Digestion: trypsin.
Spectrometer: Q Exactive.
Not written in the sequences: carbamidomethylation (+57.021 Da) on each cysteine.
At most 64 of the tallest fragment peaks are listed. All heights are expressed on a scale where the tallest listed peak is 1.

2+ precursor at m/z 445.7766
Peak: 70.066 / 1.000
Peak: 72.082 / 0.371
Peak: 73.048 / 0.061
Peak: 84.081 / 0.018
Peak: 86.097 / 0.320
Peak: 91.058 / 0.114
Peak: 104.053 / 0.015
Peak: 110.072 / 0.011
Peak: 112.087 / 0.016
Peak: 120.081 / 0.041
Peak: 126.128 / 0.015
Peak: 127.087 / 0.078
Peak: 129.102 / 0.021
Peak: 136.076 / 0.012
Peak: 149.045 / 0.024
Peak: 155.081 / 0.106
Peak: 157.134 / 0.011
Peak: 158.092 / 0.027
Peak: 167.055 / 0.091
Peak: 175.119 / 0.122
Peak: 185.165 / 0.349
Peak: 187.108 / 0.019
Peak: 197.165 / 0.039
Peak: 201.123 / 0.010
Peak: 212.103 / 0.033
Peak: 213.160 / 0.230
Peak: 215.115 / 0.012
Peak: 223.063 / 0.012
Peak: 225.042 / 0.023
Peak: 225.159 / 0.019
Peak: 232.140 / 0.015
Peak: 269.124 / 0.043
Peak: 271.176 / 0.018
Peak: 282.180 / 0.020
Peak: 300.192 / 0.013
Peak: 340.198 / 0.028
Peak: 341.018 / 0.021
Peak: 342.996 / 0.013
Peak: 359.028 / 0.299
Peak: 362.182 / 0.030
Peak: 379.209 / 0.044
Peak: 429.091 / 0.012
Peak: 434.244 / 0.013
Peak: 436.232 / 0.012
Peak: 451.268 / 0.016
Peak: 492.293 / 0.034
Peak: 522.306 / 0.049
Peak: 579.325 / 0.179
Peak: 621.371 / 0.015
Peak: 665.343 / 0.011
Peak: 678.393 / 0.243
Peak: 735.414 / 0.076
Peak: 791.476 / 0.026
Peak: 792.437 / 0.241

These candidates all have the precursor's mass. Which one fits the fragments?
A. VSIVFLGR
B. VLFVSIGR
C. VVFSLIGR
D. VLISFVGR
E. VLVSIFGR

E
b and y ion matches: 6 for A, 5 for B, 3 for C, 5 for D and 8 for E.

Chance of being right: 99%
Interpreted peaks: 72.082 = immonium V | 86.097 = immonium L/I | 112.087 = immonium R-NH3 | 120.081 = immonium F | 158.092 = y1-NH3 | 175.119 = y1 | 185.165 = a2 | 187.108 = int. VS | 201.123 = int. SI | 213.160 = b2 | 215.115 = y2-NH3 | 232.140 = y2 | 282.180 = int. LVS-H2O | 300.192 = int. LVS | 362.182 = y3-NH3 | 379.209 = y3 | 492.293 = y4 | 579.325 = y5 | 678.393 = y6 | 791.476 = y7